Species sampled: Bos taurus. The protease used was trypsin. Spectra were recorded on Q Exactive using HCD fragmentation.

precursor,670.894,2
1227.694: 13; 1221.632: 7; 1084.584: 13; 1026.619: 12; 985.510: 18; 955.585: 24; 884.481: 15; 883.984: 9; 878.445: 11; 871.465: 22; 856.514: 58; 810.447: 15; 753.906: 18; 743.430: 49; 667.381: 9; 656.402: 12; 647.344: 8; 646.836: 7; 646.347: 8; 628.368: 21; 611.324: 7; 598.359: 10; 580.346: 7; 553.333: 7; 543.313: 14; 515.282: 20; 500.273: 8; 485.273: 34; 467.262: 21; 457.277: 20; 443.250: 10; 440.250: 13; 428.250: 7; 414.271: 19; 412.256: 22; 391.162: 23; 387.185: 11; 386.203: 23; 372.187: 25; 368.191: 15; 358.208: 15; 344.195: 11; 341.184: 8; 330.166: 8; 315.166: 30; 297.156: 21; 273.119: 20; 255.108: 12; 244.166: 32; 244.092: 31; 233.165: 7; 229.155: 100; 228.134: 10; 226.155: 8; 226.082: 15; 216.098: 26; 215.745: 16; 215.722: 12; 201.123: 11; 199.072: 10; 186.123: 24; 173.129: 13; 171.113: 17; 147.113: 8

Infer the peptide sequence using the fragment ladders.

Precursor m/z = 670.894, charge = 2+, neutral mass = 1339.773 Da.

y fragments, read from the C-terminus, starting with one water and one proton (19.018):
y2 229.155: +210.137 = a gap that could be L/I + P
y4 414.271: +185.116 = a gap that could be G + K
y5 543.313: +129.042 = E
y6 656.402: +113.089 = L/I
y7 743.430: +87.028 = S
y8 856.514: +113.084 = L/I
y9 955.585: +99.071 = V
y10 1026.619: +71.034 = A
y(n) 1227.694: +201.075 = a gap that could be N + S
Remaining mass between the last y ion and MH+: 113.09 = L/I

b-ion ladder, read starting at the N-terminus, from a single proton (1.007):
b2 171.113: +170.106 = a gap that could be A + V, or G + L/I
b3 228.134: +57.021 = G
b4 315.166: +87.032 = S
b5 386.203: +71.037 = A
b6 485.273: +99.070 = V
b7 598.359: +113.086 = L/I

Given the precursor mass, the b ion at 171.113 and the y ion at 1227.694 break bonds that are 57.02 apart: G

These steps get as far as LGGSAVLSLE[185.116][210.137], leaving the gaps open. Each L may be isoleucine.

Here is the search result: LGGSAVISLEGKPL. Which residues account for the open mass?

GK accounts for the 185.116 gap (calc. 185.116).
PL accounts for the 210.137 gap (calc. 210.137).
Total: 1339.771 Da calculated, 1339.773 Da from the precursor.

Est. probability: 0.99
Fragment assignments:
- b2, 171.11
- int(IS-CO), 173.13
- int(GK), 186.12
- int(IS), 201.12
- int(GSA), 216.10
- int(KP), 226.16
- b3, 228.13
- y2, 229.16
- int(GGSA), 273.12
- b4-H2O, 297.16
- b4, 315.17
- int(SLE), 330.17
- a5, 358.21
- b5-H2O, 368.19
- b5, 386.20
- int(SLEG), 387.19
- y4, 414.27
- int(LEGK), 428.25
- int(ISLE), 443.25
- a6, 457.28
- b6-H2O, 467.26
- b6, 485.27
- y5, 543.31
- b7-H2O, 580.35
- b7, 598.36
- y6, 656.40
- b8-H2O, 667.38
- y7, 743.43
- y8, 856.51
- y9, 955.59
- y10, 1026.62
- y13, 1227.69
Apparently also in the isolation window: NEFITLAHVNPQSFPAPK, 3+, precursor 670.69. Ions: y1 147.11, b2 244.09, y2 244.17, b3 391.16, y4 412.26, y8 871.47, y9 985.51, y10 1084.58, y11 1221.63